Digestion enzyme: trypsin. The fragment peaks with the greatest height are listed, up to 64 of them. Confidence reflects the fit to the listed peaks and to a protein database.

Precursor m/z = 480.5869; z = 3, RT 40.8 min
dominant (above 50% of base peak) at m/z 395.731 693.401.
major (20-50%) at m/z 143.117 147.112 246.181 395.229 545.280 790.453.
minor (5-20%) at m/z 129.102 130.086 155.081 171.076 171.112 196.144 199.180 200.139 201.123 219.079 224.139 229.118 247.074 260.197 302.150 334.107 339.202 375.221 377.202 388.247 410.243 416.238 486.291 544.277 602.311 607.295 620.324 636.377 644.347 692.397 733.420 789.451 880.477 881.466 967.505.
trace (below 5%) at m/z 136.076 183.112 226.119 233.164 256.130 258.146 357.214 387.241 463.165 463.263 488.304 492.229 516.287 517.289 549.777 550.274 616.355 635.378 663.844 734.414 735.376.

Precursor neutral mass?
With 1.00728 as the proton mass, (m/z − 1.00728) × 3 = 1438.739 Da.

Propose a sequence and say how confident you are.
1. LLDMSFIKDTEK | 99%

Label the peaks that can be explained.
129.102 y1-18 | 130.086 y1-17 | 147.112 y1 | 199.180 a2 | 258.146 y2-18 | 302.150 y5-17^2 | 377.202 y3 | 492.229 y4 | 549.777 y9^2 | 550.274 y9^2 isotope | 602.311 y5-18 | 607.295 y10^2 | 620.324 y5 | 880.477 y7 | 967.505 y8
Further peaks fit a co-eluting peptide: GLPGFIEVK (2+, m/z 480.28): 171.112 b2 | 246.181 y2 | 375.221 y3 | 488.304 y4 | 635.378 y5 | 692.397 y6 | 789.451 y7